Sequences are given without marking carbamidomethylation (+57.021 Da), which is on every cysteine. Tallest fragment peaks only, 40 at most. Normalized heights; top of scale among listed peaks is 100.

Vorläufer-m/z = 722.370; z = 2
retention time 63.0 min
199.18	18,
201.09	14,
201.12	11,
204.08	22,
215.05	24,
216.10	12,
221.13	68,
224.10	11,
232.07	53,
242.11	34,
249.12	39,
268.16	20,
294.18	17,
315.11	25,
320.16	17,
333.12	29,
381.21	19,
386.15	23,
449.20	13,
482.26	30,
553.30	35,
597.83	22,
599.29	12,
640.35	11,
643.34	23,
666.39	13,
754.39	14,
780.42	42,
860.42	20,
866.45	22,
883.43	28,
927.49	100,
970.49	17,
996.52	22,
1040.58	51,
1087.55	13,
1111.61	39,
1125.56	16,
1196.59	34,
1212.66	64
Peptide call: ACTALFNIATSFK, 99%
PTMs: only the fixed ones; Theoretical neutral mass: 1442.7228 Da; Explained intensity: 52%; Bond coverage: 9 of 12; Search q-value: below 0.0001; Species: Phaeodactylum tricornutum; Measured neutral mass: 1442.725 Da; Stretches of unproven order: A1-C2, N7-I8, F12-K13
Annotated peaks:
199.18	18 (?),
201.09	14 (?),
201.12	11 (?),
204.08	22 (a2+),
215.05	24 (?),
216.10	12 (?),
221.13	68 (?),
224.10	11 (?),
232.07	53 (b2+),
242.11	34 (?),
249.12	39 (?),
268.16	20 (?),
294.18	17 (y2+),
315.11	25 (b3-H2O+),
320.16	17 (?),
333.12	29 (b3+),
381.21	19 (y3+),
386.15	23 (b4-H2O+),
449.20	13 (?),
482.26	30 (y4+),
553.30	35 (y5+),
597.83	22 (y11-H2O++),
599.29	12 (?),
640.35	11 (?),
643.34	23 (?),
666.39	13 (?),
754.39	14 (?),
780.42	42 (y7+),
860.42	20 (?),
866.45	22 (?),
883.43	28 (?),
927.49	100 (y8+),
970.49	17 (?),
996.52	22 (?),
1040.58	51 (y9+),
1087.55	13 (?),
1111.61	39 (y10+),
1125.56	16 (?),
1196.59	34 (?),
1212.66	64 (y11+)

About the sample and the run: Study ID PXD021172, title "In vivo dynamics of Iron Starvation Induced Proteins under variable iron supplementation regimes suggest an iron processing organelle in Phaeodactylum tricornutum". Organism(s): Phaeodactylum tricornutum. Proteins were proteolysed with trypsin. MS used: Q Exactive Plus.